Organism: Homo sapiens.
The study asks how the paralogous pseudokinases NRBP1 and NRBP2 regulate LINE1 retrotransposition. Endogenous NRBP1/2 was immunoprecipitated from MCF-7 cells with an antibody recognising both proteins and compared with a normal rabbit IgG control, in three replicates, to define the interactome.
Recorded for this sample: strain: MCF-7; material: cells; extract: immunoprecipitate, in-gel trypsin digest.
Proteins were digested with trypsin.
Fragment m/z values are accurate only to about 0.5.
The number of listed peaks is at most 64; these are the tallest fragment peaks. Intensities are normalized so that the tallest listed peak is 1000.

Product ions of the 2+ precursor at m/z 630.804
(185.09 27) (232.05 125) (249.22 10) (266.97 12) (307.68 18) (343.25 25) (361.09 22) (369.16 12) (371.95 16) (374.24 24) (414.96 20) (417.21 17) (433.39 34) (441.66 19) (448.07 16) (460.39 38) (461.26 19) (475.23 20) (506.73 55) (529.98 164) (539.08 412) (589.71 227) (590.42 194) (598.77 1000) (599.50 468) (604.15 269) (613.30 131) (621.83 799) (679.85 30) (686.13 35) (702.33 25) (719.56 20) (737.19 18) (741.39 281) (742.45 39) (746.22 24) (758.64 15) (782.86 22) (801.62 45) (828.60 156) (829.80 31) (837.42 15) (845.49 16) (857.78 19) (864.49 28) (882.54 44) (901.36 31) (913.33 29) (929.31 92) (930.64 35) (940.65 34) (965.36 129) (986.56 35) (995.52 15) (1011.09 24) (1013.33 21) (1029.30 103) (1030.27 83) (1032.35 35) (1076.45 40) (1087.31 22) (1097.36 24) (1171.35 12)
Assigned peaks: 185.09: b2, 232.05: y2, 343.25: y3-H2O, 361.09: y3, 433.39: b4, 460.39: y4, 539.08: y10^2+, 604.15: y6, 621.83: precursor-H2O^2+, 741.39: y7, 742.45: y7 isotope, 828.60: y8, 882.54: b9-H2O, 929.31: y9, 1029.30: b10, 1030.27: b10 isotope, 1076.45: y10
First choice: ALM[Oxidation]TSHGSVEGR [99%]
Modified residues: oxidation on M3
Theoretical neutral mass: 1259.5928 Da
Protein match: Protein ECT2 (ECT2, Q9H8V3)
Location: 854-865
Organism: Homo sapiens
Neutral mass: 1259.593 Da